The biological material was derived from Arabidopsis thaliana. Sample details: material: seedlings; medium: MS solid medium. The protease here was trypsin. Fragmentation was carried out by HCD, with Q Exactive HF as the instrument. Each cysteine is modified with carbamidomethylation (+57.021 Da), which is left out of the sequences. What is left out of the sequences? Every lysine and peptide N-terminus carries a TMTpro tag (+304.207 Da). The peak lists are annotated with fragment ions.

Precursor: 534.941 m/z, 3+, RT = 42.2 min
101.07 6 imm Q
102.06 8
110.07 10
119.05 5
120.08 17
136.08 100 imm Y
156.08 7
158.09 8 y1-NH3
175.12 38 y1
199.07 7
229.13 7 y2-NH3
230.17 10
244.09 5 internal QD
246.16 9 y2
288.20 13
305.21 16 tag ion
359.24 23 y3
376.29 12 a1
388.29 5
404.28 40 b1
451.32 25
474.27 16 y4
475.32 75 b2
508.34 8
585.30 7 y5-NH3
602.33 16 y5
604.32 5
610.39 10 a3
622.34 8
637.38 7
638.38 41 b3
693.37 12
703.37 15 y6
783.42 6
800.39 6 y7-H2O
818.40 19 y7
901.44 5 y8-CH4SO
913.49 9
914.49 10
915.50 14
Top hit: VAYM[Oxidation]DTQDIAR
Estimated confidence: 99%
Close rivals: nothing close
Molecular formula: C62[13C]7H112N16[15N]2O23S
Intensity explained: 72%
Neutral mass: 1601.801 Da
Stretches of unproven order: none